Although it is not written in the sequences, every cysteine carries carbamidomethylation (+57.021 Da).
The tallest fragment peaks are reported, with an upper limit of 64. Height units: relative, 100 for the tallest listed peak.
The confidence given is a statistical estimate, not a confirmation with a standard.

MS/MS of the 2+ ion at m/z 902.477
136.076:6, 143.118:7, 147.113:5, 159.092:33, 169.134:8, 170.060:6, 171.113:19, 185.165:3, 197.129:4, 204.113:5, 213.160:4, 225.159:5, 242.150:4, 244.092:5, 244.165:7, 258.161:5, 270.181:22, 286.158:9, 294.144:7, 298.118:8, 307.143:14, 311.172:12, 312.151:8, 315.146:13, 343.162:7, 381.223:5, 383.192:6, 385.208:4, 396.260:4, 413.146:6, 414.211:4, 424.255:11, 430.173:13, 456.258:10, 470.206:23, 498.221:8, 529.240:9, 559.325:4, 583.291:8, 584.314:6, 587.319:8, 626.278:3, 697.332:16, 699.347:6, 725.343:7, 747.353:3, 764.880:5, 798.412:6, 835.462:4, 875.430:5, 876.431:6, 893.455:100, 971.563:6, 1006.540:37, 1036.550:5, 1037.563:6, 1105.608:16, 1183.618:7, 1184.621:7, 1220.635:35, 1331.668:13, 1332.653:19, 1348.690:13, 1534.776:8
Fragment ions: y1 = 147.11; y2 = 307.14; y3 = 470.21; y4 = 583.29; y5 = 697.33; y7 = 893.46; y8 = 1006.54; y9 = 1105.61; y10 = 1220.64; y11 = 1348.69; y12 = 1534.78; b2 = 171.11; b3 = 270.18; b4 = 456.26; b5 = 584.31; b6 = 699.35; b7 = 798.41; y7-NH3 = 876.43; y11-NH3 = 1331.67; a2 = 143.12; internal-PV-CO = 169.13; internal-IV-CO = 185.17; internal-PV = 197.13; internal-IV = 213.16; internal-QD = 244.09; internal-VW-CO = 258.16; internal-VW = 286.16; internal-PVN = 311.17; internal-WQ = 315.15; internal-QDV = 343.16; internal-VWQ = 414.21; internal-LPVN = 424.26; internal-WQD = 430.17; internal-VWQD = 529.24; internal-PVNIY = 587.32; internal-PVNIYC = 747.35; Y immonium = 136.08; W immonium = 159.09
Peptide call: GIVWQDVLPVNIYCK 0.99
Mods: only the fixed ones; Calculated mass: 1802.9389 Da; Cleavages seen: 12 of 14; Taxon: Homo sapiens; Neutral mass: 1802.939 Da

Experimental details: Sampled organism(s): Homo sapiens. Fragmentation was carried out by HCD.